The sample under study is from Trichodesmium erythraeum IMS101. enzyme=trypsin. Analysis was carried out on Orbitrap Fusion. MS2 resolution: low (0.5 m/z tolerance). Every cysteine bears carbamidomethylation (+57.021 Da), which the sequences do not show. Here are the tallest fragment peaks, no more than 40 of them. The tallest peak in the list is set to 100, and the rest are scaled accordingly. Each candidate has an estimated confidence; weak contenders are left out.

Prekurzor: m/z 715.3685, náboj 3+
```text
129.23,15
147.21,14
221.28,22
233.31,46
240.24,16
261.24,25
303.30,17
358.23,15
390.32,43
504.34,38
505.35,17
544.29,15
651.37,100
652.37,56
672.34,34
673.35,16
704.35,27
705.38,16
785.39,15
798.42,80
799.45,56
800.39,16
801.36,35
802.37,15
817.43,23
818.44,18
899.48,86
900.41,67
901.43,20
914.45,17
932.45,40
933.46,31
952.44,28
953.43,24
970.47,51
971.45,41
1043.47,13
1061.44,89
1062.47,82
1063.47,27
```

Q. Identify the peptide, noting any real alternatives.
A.
1. FLEKGEIDELATFFNSGVK	0.99

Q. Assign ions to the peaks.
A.
* 147.21 = y1
* 303.30 = y3
* 390.32 = y4
* 504.34 = y5
* 651.37 = y6
* 798.42 = y7
* 899.48 = y8
* 970.47 = y9
* 785.39 = y14^2+
* 261.24 = b2
* 704.35 = b6
* 817.43 = b7
* 932.45 = b8
* 1061.44 = b9
* 914.45 = b8-H2O
* 1043.47 = b9-H2O
* 233.31 = a2
* 505.35 = y5 isotope
* 652.37 = y6 isotope
* 705.38 = b6 isotope